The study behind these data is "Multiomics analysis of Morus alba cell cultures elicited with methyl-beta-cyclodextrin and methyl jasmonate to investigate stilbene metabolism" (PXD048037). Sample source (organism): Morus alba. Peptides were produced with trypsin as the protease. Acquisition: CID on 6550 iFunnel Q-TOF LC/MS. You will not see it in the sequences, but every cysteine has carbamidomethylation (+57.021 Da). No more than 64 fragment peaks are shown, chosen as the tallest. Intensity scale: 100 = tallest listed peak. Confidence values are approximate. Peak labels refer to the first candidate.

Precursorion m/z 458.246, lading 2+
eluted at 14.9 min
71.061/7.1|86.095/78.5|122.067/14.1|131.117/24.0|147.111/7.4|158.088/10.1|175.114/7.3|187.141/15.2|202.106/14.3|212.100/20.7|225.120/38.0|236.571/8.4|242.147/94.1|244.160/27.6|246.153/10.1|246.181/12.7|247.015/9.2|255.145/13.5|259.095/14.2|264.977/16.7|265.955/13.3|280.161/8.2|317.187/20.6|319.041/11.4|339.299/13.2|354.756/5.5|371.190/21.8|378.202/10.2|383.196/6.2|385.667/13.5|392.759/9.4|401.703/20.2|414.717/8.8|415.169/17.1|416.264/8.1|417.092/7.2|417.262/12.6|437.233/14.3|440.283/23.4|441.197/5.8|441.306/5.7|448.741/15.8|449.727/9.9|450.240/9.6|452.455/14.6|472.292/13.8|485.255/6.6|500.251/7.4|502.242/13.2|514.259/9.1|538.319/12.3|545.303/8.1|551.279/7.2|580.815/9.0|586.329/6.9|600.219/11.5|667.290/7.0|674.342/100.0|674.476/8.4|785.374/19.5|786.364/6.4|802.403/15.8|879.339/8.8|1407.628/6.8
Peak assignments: {"imm L/I": 86.095, "b2-NH3": 225.120, "b2": 242.147, "y2": 246.153, "y3": 317.187, "b3": 371.190, "y7(2+)": 401.703, "y4": 416.264, "prec-NH3(2+)": 449.727, "y5": 545.303, "y6": 674.342, "y7-NH3": 785.374, "y7": 802.403}
Call: LQEEVAAR
ID confidence: secure, 99%
Modified residues: none | Bonds covered: 6 of 7 | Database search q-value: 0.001 | From protein: Uncharacterized protein (L484_009331, W9R374) | Observed mass: 914.477 Da